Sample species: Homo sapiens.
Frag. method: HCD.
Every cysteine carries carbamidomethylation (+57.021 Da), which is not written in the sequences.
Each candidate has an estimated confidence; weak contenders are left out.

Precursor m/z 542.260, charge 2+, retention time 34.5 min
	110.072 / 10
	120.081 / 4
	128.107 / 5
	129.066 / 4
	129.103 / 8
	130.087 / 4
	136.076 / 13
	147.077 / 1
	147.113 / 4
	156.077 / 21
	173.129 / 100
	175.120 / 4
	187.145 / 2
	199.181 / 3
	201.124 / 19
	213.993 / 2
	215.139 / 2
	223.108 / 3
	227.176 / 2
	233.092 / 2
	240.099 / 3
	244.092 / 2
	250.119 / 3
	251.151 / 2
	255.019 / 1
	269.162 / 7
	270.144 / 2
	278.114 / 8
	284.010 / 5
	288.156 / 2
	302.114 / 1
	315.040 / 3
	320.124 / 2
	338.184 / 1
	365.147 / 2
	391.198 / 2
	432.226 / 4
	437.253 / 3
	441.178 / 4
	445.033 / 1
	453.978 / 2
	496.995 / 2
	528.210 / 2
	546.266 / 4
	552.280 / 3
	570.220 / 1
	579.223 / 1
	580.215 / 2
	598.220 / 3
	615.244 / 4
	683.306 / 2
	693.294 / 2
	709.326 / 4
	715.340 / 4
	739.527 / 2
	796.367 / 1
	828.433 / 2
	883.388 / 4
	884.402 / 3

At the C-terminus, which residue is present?
Histidine, written H.

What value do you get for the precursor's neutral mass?
Neutral mass = 2 × (m/z − 1.00728) = 1082.505 Da.

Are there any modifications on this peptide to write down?
Modifications to report: none.

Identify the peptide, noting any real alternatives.
SLSSYNYIH (near certain)

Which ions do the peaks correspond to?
[(110.072, "imm. H"), (136.076, "imm. Y"), (156.077, "y1"), (173.129, "a2"), (201.124, "b2"), (250.119, "int. YN-CO"), (251.151, "y2-H2O"), (269.162, "y2"), (270.144, "b3-H2O"), (278.114, "int. YN"), (288.156, "b3"), (365.147, "int. SYN"), (391.198, "int. NYI"), (432.226, "y3"), (441.178, "int. YNY"), (528.210, "int. SYNY"), (546.266, "y4"), (709.326, "y5"), (796.367, "y6"), (883.388, "y7")]

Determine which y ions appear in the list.
y1, y2, y3, y4, y5, y6 and y7.

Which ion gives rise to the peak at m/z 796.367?
Ion: y6. m/z: 796.367. Corresponds to the last 6 residues (SYNYIH), charge 1+.

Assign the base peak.
At m/z 173.129 the ion is a2, which denotes the first 2 residues (SL), charge 1+, minus CO.